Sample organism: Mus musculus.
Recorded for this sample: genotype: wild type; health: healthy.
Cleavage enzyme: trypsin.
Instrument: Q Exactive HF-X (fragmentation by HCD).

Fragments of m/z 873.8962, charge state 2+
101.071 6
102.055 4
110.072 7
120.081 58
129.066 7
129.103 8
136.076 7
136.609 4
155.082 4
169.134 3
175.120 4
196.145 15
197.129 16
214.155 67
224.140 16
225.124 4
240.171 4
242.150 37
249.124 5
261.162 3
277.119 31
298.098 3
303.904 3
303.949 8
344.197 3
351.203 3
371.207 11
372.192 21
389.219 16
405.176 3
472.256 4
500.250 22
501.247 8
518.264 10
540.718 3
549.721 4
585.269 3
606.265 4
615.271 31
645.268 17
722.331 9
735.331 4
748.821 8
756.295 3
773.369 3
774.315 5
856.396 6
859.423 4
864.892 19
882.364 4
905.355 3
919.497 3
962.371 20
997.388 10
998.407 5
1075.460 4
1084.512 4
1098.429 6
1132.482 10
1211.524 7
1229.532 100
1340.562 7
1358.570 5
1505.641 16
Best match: QIFEPGLGMEHC[Carbamidomethyl]DTL - 99%
Chemical formula: C75H115N19O25S2 | Bond coverage: 9 of 14 | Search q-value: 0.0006 | Protein: Calponin-1 (Cnn1, Q08091) | Protein's organism: Mus musculus | Observed mass: 1745.778 Da | Termini: one end was not made by the enzyme
Fragment annotation:
101.071 6 a1
102.055 4 imm. E
110.072 7 imm. H
120.081 58 imm. F
129.066 7 unassigned
129.103 8 unassigned
136.076 7 unassigned
136.609 4 unassigned
155.082 4 int PG
169.134 3 unassigned
175.120 4 unassigned
196.145 15 unassigned
197.129 16 unassigned
214.155 67 a2
224.140 16 b2-H2O
225.124 4 b2-NH3
240.171 4 unassigned
242.150 37 b2
249.124 5 int FE-CO
261.162 3 int IF
277.119 31 int FE
298.098 3 int HC[Carbamidomethyl]
303.904 3 unassigned
303.949 8 unassigned
344.197 3 unassigned
351.203 3 unassigned
371.207 11 b3-H2O
372.192 21 b3-NH3
389.219 16 b3
405.176 3 unassigned
472.256 4 unassigned
500.250 22 b4-H2O
501.247 8 unassigned
518.264 10 b4
540.718 3 unassigned
549.721 4 unassigned
585.269 3 int PGLGME
606.265 4 y11-H2O(2+)
615.271 31 y11(2+)
645.268 17 y5
722.331 9 unassigned
735.331 4 unassigned
748.821 8 b13-H2O(2+)
756.295 3 y6-H2O
773.369 3 unassigned
774.315 5 y6
856.396 6 unassigned
859.423 4 unassigned
864.892 19 prec-H2O(2+)
882.364 4 unassigned
905.355 3 y7
919.497 3 unassigned
962.371 20 y8
997.388 10 unassigned
998.407 5 unassigned
1075.460 4 y9
1084.512 4 b10-H2O
1098.429 6 unassigned
1132.482 10 y10
1211.524 7 y11-H2O
1229.532 100 y11
1340.562 7 y12-H2O
1358.570 5 y12
1505.641 16 y13